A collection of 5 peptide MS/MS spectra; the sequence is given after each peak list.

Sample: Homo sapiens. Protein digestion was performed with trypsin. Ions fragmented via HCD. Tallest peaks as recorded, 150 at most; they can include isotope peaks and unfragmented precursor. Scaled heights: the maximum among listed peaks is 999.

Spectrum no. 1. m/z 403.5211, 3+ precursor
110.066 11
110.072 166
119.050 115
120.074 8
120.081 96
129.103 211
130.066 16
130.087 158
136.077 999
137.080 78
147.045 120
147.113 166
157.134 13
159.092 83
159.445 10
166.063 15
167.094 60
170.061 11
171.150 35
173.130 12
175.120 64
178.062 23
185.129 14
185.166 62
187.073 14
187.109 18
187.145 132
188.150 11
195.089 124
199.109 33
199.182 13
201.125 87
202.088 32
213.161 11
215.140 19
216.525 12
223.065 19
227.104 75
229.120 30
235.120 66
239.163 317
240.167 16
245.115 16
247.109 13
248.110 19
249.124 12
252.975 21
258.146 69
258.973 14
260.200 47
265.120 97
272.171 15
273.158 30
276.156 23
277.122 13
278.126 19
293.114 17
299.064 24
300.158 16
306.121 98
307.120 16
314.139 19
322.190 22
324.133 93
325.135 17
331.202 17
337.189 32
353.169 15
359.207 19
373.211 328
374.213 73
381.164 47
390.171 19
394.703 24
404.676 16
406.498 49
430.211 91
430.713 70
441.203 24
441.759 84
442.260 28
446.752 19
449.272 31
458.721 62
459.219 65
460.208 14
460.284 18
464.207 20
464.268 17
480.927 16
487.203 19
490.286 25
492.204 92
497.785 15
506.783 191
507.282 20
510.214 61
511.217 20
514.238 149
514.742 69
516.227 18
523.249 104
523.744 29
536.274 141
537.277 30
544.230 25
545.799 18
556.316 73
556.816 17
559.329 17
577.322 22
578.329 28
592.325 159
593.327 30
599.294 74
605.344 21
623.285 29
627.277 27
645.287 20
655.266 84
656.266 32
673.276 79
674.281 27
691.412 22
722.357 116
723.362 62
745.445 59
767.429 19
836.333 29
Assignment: YEGHWYPEK
Match confidence: confident, 99%
PTMs: none
Observed mass: 1207.541 Da
Matched peaks: immonium H at 110.072; y1-H2O at 129.103; y2-NH3 2+ at 130.066; y1-NH3 at 130.087; immonium Y at 136.077; immonium Y M+1 at 137.080; y1 at 147.113; immonium W at 159.092; int(GH-CO) at 167.094; int(EG) at 187.073; y3 2+ at 187.109; int(GH) at 195.089; int(PE-CO) at 199.109; int(PE) at 227.104; y2-H2O at 258.146; a2 at 265.120; y2 at 276.156; b2 at 293.114; int(EGH-H2O) at 306.121; int(EGH) at 324.133; int(EGH) M+1 at 325.135; y5-NH3 2+ at 353.169; y3 at 373.211; y3 M+1 at 374.213; y6 2+ at 430.211; y6 2+ M+1 at 430.713; y7 2+ at 458.721; y7 2+ M+1 at 459.219; b4 at 487.203; int(EGHW) at 510.214; int(EGHW) M+1 at 511.217; y8-H2O 2+ at 514.238; y8-H2O 2+ M+1 at 514.742; y8 2+ at 523.249; y4 at 536.274; y4 M+1 at 537.277; int(GHWY) at 544.230; b5-H2O at 655.266; b5-H2O M+1 at 656.266; b5 at 673.276; b5 M+1 at 674.281; y5 at 722.357; y5 M+1 at 723.362; b6 at 836.333

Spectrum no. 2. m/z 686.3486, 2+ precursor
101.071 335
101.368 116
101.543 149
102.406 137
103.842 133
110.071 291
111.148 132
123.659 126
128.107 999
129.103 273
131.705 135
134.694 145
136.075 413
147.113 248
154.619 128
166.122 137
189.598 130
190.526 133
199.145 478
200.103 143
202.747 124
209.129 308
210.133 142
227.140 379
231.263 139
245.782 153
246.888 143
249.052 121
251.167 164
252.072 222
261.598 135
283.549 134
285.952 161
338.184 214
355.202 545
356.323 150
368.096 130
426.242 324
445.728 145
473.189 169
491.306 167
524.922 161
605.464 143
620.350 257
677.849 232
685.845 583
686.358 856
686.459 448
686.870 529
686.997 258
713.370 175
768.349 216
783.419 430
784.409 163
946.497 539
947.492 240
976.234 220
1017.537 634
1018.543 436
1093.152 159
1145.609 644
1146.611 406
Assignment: [Acetyl]-LAQAYYESTRK
Match confidence: probable, 90%
PTMs: acetylation on the N-terminus
Observed mass: 1370.683 Da
Matched peaks: immonium Q at 101.071; a1 at 128.107; y1-H2O at 129.103; immonium Y at 136.075; y1 at 147.113; a2 at 199.145; b2-H2O at 209.129; b2 at 227.140; b3 at 355.202; b4 at 426.242; precursor-NH3 2+ at 677.849

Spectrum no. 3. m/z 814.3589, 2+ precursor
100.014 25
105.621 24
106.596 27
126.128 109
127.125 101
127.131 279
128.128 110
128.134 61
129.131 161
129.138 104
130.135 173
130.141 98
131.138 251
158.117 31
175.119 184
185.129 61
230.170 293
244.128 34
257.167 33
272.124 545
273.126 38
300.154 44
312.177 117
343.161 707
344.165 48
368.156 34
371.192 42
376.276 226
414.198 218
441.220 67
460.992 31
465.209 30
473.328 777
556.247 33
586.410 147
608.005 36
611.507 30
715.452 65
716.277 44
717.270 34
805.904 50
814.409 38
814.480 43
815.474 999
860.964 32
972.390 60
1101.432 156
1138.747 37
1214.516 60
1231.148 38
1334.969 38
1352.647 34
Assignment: [Carbamyl]-DLAALEQQC[Carbamidomethyl]DEHR
Match confidence: confident, 99%
PTMs: carbamylation on the N-terminus and carbamidomethylation on C9
Observed mass: 1626.703 Da
Matched peaks: y1 at 175.119; a2 at 244.128; b2 at 272.124; b2 M+1 at 273.126; y2 at 312.177; b3 at 343.161; b3 M+1 at 344.165; int(LEQ) at 371.192; b4 at 414.198; y3 at 441.220; y4 at 556.247; y5 at 716.277; y7 at 972.390; y8 at 1101.432; y9 at 1214.516

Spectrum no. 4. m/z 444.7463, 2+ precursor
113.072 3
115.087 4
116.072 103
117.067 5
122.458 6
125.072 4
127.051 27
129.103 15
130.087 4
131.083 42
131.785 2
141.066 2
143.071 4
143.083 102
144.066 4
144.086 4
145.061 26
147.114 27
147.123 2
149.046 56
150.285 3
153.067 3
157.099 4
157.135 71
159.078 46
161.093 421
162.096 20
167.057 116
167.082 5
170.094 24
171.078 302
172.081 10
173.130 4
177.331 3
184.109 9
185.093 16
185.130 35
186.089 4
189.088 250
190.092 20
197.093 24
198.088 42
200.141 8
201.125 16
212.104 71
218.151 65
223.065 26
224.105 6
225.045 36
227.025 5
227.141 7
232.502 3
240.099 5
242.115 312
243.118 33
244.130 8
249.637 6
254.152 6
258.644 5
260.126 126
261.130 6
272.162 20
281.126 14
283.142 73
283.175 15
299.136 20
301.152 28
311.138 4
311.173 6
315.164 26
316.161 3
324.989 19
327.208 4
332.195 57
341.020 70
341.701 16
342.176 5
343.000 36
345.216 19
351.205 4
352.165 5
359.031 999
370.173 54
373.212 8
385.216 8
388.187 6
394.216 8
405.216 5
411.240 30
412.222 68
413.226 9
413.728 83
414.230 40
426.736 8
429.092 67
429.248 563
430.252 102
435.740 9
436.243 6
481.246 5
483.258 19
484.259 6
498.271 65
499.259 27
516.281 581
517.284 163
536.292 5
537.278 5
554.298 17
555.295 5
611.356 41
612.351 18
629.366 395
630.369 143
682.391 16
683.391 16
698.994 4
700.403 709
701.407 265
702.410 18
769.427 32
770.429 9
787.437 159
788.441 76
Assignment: TSALSPNAK
Match confidence: confident, 99%
PTMs: none
Observed mass: 887.478 Da
Matched peaks: y1-H2O at 129.103; y1-NH3 at 130.087; int(SA-CO) at 131.083; int(SA-H2O) at 141.066; y1 at 147.114; int(SP-CO) at 157.099; int(AL-CO) at 157.135; int(SA) at 159.078; a2 at 161.093; a2 M+1 at 162.096; int(SP-H2O) at 167.082; b2-H2O at 171.078; b2-H2O M+1 at 172.081; int(PN-CO) at 184.109; int(SP) at 185.093; int(AL) at 185.130; int(NA) at 186.089; b2 at 189.088; b2 M+1 at 190.092; y2-H2O at 200.141; y2-NH3 at 201.125; int(PN) at 212.104; y2 at 218.151; b3-H2O at 242.115; b3-H2O M+1 at 243.118; y5-H2O 2+ at 249.637; int(SAL-H2O) at 254.152; y5 2+ at 258.644; b3 at 260.126; b3 M+1 at 261.130; int(SAL) at 272.162; int(SPN-H2O) at 281.126; int(PNA) at 283.142; int(SPN) at 299.136; y3 at 332.195; y7-H2O 2+ at 341.701; a4 at 345.216; int(SPNA) at 370.173; b4 at 373.212; y8-H2O 2+ at 385.216; y4-H2O at 411.240; y4-NH3 at 412.222; y4-NH3 M+1 at 413.226; y4 at 429.248; y4 M+1 at 430.252; precursor-H2O 2+ at 435.740; precursor-H2O 2+ M+1 at 436.243; y5-H2O at 498.271; y5-NH3 at 499.259; y5 at 516.281; y5 M+1 at 517.284; y6-H2O at 611.356; y6 at 629.366; y6 M+1 at 630.369; y7-H2O at 682.391; y7 at 700.403; y7 M+1 at 701.407; y7 M+2 at 702.410; y8-H2O at 769.427; y8-H2O M+1 at 770.429; y8 at 787.437; y8 M+1 at 788.441

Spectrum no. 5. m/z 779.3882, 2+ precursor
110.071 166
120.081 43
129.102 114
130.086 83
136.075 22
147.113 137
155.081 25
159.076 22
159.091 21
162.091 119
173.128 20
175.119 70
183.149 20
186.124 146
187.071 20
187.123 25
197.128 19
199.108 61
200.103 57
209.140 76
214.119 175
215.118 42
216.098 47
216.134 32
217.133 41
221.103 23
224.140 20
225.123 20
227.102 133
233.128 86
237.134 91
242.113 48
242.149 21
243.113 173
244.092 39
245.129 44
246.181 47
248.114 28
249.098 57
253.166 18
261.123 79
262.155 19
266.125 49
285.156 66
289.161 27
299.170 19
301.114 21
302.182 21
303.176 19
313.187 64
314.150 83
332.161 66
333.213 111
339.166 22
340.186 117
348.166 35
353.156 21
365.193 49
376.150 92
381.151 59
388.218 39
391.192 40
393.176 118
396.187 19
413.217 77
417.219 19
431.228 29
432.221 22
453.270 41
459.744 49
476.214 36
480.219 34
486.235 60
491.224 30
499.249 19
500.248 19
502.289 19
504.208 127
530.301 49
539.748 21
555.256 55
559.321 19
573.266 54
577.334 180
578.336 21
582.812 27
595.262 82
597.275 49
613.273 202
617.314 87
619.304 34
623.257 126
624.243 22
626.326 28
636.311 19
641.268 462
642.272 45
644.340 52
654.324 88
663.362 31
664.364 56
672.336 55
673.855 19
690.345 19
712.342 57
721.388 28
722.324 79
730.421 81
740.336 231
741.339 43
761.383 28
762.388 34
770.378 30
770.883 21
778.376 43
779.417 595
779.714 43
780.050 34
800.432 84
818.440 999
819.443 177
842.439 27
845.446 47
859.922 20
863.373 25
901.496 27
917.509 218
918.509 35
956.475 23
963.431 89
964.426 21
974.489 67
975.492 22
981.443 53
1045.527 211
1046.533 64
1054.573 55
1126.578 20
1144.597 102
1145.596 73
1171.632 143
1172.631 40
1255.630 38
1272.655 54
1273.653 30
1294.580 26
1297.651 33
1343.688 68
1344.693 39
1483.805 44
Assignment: [Acetyl]-FADQHVPGSPFSVK
Match confidence: confident, 99%
PTMs: acetylation on the N-terminus
Observed mass: 1556.762 Da
Matched peaks: immonium H at 110.071; immonium F at 120.081; y1-H2O at 129.102; y1-NH3 at 130.086; y1 at 147.113; int(PG) at 155.081; int(AD-CO) at 159.076; a1 at 162.091; int(AD) at 187.071; int(VP) at 197.128; int(HV-CO) at 209.140; int(DQ-CO) at 216.098; int(PF-CO) at 217.133; a2 at 233.128; int(HV) at 237.134; int(PGS) at 242.113; b2-H2O at 243.113; int(DQ) at 244.092; int(PF) at 245.129; y2 at 246.181; b2 at 261.123; int(QH) at 266.125; int(SPF-H2O) at 314.150; int(SPF) at 332.161; y3 at 333.213; int(PGSP) at 339.166; int(QHV) at 365.193; b3 at 376.150; int(DQH) at 381.151; int(PFSV) at 431.228; a4 at 476.214; int(DQHV) at 480.219; int(PGSPF) at 486.235; b9 2+ at 491.224; b4 at 504.208; b10 2+ at 539.748; y5-H2O at 559.321; int(PGSPFS) at 573.266; y5 at 577.334; y5 M+1 at 578.336; y11-H2O 2+ at 582.812; a5 at 613.273; b5-H2O at 623.257; b5-NH3 at 624.243; b5 at 641.268; b5 M+1 at 642.272; y6 at 664.364; a6 at 712.342; y7 at 721.388; b6-H2O at 722.324; b6 at 740.336; b6 M+1 at 741.339; precursor-H2O 2+ at 770.378; precursor-H2O 2+ M+1 at 770.883; y8-H2O at 800.432; y8 at 818.440; y8 M+1 at 819.443; y9 at 917.509; y9 M+1 at 918.509; b9-H2O at 963.431; b9-H2O M+1 at 964.426; b9 at 981.443; y10 at 1054.573; b12-H2O at 1294.580; y12 at 1297.651